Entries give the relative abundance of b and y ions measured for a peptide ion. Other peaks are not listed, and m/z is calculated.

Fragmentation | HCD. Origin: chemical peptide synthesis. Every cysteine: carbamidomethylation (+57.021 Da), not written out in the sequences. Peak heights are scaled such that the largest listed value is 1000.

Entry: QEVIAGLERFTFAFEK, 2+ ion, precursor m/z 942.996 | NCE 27
{147.113, 333} (y1),{258.108, 667} (b2),
{276.155, 667} (y2),{357.177, 1000} (b3),
{423.224, 1000} (y3),{494.261, 333} (y4),
{814.446, 667} (y14(2+)),{1344.695, 667} (y11),
{1391.732, 333} (b12),{1415.732, 667} (y12),
{1462.769, 333} (b13),{1528.816, 333} (y13),
{1609.837, 333} (b14)

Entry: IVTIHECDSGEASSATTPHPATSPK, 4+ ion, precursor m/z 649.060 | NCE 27
{147.113, 30} (y1),{213.160, 500} (b2),
{244.166, 120} (y2),{314.207, 40} (b3),
{331.198, 60} (y3),{369.201, 30} (y7(2+)),
{417.727, 230} (y8(2+)),{427.886, 30} (y13(3+)),
{468.251, 100} (y9(2+)),{484.729, 50} (b8(2+)),
{518.775, 220} (y10(2+)),{528.245, 60} (b9(2+)),
{554.293, 300} (y11(2+)),{556.756, 70} (b10(2+)),
{597.809, 590} (y12(2+)),{600.335, 290} (y6),
{621.277, 320} (b11(2+)),{634.283, 40} (y19(3+)),
{641.325, 840} (y13(2+)),{656.796, 140} (b12(2+)),
{676.844, 640} (y14(2+)),{700.312, 50} (b13(2+)),
{721.332, 60} (b21(3+)),{722.983, 220} (y21(3+)),
{737.394, 70} (y7),{741.365, 120} (y15(2+)),
{760.678, 40} (y22(3+)),{769.876, 150} (y16(2+)),
{794.361, 1000} (y23(3+)),{813.392, 80} (y17(2+)),
{827.383, 280} (y24(3+)),{834.447, 700} (y8),
{853.424, 50} (b7),{935.495, 160} (y9),
{950.921, 50} (y19(2+)),{968.451, 80} (b8),
{1015.442, 40} (y20(2+)),{1036.542, 160} (y10),
{1055.483, 100} (b9),{1081.495, 40} (b21(2+)),
{1107.579, 50} (y11),{1112.504, 160} (b10),
{1241.547, 180} (b11),{1312.584, 50} (b12)

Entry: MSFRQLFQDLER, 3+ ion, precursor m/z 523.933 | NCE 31
{175.119, 80} (y1),{219.080, 50} (b2),
{304.162, 40} (y2),{325.658, 30} (b5(2+)),
{382.200, 40} (b6(2+)),{404.203, 10} (y6(2+)),
{417.246, 170} (y3),{522.249, 30} (b4),
{532.273, 260} (y4),{602.825, 50} (y9(2+)),
{650.308, 90} (b5),{660.331, 390} (y5),
{676.359, 360} (y10(2+)),{719.875, 1000} (y11(2+)),
{763.392, 200} (b6),{807.400, 150} (y6),
{910.460, 90} (b7),{920.484, 20} (y7),
{1048.542, 20} (y8)

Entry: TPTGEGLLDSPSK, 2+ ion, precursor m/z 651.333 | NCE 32
{147.113, 310} (y1),{199.108, 710} (b2),
{234.145, 170} (y2),{300.155, 190} (b3),
{331.198, 760} (y3),{357.177, 160} (b4),
{418.230, 1000} (y4),{486.219, 170} (b5),
{533.257, 370} (y5),{552.283, 60} (y11(2+)),
{600.809, 910} (y12(2+)),{646.341, 440} (y6),
{656.325, 110} (b7),{759.425, 190} (y7),
{769.409, 60} (b8),{816.446, 620} (y8),
{884.436, 160} (b9),{945.489, 200} (y9),
{971.468, 70} (b10),{1002.510, 740} (y10),
{1068.521, 20} (b11),{1103.558, 690} (y11),
{1200.611, 50} (y12)

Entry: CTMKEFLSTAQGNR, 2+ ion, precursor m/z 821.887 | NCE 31
{175.119, 290} (y1),{262.086, 619} (b2),
{346.183, 184} (y3),{393.126, 250} (b3),
{545.279, 263} (y5),{625.828, 105} (y11(2+)),
{646.327, 342} (y6),{650.264, 316} (b5),
{733.359, 1000} (y7),{846.443, 684} (y8),
{993.511, 750} (y9),{1122.554, 881} (y10),
{1250.649, 237} (y11)

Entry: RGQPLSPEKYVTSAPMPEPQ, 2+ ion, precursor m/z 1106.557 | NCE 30
{147.076, 140} (y1),{244.129, 1000} (y2),
{342.188, 50} (b3),{373.172, 70} (y3),
{470.225, 140} (y4),{552.325, 50} (b5),
{578.809, 20} (b10(2+)),{601.265, 10} (y5),
{639.357, 130} (b6),{678.867, 10} (b12(2+)),
{698.318, 60} (y6),{757.902, 10} (b14(2+)),
{806.428, 20} (b15(2+)),{865.453, 70} (b8),
{993.548, 30} (b9)

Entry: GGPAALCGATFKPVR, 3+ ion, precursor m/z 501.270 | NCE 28
{115.050, 16} (b2),{175.119, 33} (y1),
{212.103, 213} (b3),{283.140, 115} (b4),
{354.177, 131} (b5),{371.240, 131} (y3),
{374.229, 16} (y6(2+)),{438.259, 82} (y8(2+)),
{467.261, 33} (b6),{499.335, 49} (y4),
{518.274, 492} (y9(2+)),{574.816, 721} (y10(2+)),
{610.334, 1000} (y11(2+)),{645.853, 607} (y12(2+)),
{694.379, 115} (y13(2+)),{747.451, 66} (y6),
{818.488, 16} (y7),{875.510, 115} (y8),
{1035.540, 66} (y9)

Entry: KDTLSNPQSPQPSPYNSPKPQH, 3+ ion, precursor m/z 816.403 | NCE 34
{156.077, 1000} (y1),{244.129, 140} (b2),
{284.135, 50} (y2),{381.188, 800} (y3),
{458.261, 90} (b4),{486.243, 120} (b9(2+)),
{534.267, 430} (y9(2+)),{534.770, 250} (b10(2+)),
{606.336, 450} (y5),{626.309, 280} (y11(2+)),
{659.336, 450} (b6),{693.368, 170} (y6),
{807.411, 280} (y7),{884.447, 310} (b8),
{894.937, 70} (y16(2+)),{970.474, 110} (y8),
{971.479, 370} (b9),{1067.527, 560} (y9),
{1068.532, 260} (b10),{1154.559, 140} (y10),
{1196.591, 160} (b11),{1251.612, 520} (y11)

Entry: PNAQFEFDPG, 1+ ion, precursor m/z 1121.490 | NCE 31
{173.092, 170} (y2),{212.103, 590} (b2),
{283.140, 770} (b3),{288.119, 90} (y3),
{411.199, 1000} (b4),{435.187, 40} (y4),
{558.267, 310} (b5),{564.230, 70} (y5),
{687.310, 360} (b6),{834.378, 100} (b7),
{949.405, 480} (b8)